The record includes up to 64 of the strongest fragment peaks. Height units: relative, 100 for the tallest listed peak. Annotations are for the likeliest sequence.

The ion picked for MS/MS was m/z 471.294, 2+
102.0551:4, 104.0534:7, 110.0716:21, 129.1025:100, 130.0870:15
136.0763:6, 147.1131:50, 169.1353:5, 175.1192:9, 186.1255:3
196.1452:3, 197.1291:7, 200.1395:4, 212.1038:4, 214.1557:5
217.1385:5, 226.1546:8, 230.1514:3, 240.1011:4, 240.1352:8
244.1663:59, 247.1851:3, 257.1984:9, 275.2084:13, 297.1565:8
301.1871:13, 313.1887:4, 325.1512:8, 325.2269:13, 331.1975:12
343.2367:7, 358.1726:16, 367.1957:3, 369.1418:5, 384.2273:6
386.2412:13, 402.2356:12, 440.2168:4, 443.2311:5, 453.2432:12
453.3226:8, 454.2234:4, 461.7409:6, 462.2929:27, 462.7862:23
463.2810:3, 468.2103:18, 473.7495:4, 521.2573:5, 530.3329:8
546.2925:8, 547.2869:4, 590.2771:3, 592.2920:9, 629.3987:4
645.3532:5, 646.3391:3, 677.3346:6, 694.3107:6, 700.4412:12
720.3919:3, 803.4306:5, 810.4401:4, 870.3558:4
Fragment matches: 147.1131 = y1; 402.2356 = y4; 530.3329 = y5; 629.3987 = y6; 700.4412 = y7; 313.1887 = b3; 129.1025 = y1-H2O; 130.0870 = y1-NH3; 200.1395 = y2-H2O; 384.2273 = y4-H2O; 214.1557 = a2; 462.2929 = precursor-H2O 2+; 462.7862 = precursor-NH3 2+; 325.2269 = int(VKP)
Rank 1: QLAVKPSAK
P(correct): 0.99
Also possible: nothing close
Formula: C42H76N12O12
Theoretical neutral mass: 940.5706 Da
Bond coverage: 5 of 8
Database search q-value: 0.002
Source protein: 5,10-methylenetetrahydromethanopterin reductase (mer, Q6M159)
Protein's organism: Methanococcus maripaludis
Residues whose order the peaks leave open: Q1-L2, P6-A8

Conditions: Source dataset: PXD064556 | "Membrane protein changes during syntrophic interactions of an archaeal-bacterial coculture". Organisms in this study: Nitratidesulfovibrio vulgaris str. Hildenborough and Methanococcus maripaludis S2. Digestion enzyme: trypsin. Data were collected with HCD fragmentation on Orbitrap Exploris 480.